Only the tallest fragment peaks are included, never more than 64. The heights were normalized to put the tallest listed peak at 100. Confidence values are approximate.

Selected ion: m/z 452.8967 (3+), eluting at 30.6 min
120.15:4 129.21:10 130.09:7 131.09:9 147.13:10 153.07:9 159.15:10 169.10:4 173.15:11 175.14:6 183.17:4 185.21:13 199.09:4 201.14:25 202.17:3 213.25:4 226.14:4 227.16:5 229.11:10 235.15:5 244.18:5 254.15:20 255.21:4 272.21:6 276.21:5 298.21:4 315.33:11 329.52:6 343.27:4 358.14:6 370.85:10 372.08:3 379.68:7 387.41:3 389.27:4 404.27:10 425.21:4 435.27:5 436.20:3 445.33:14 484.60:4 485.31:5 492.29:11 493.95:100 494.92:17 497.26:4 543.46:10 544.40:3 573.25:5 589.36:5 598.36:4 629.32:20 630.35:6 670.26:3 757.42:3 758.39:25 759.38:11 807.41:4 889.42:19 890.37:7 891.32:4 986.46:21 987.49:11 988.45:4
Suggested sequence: ASLVPMEHCITR (99%)
Elemental formula: C57H97N17O17S2
Monoisotopic mass: 1355.6690 Da
Precursor mass error: -0.5 ppm
Intensity explained: 59%
Source protein: SPARC-like protein 1 (SPARCL1, Q14515)
Protein's organism: Homo sapiens
Observed mass: 1355.668 Da
Peak annotations:
493.95 y8++
758.39 y6+
986.46 y8+
629.32 y5+
254.15 b3-H2O+
889.42 y7+
445.33 y7++
492.29 y4+
987.49 y8+ isotope
759.38 y6+ isotope
315.33 y5++
159.15 b2+
543.46 y9++
370.85 y6-H2O++
131.09 a2+
890.37 y7+ isotope
379.68 y6++
175.14 y1+
630.35 y5+ isotope
272.21 b3+
244.18 a3+
276.21 y2+
389.27 y3+
343.27 a4+

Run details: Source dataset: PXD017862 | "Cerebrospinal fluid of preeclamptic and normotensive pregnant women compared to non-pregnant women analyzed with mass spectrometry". Taxon: Homo sapiens. The sample: material: cerebrospinal fluid. The proteins were cleaved with trypsin. Precursors were fragmented using HCD; instrument: Orbitrap Fusion Lumos. Fragment tolerance: 0.5 m/z.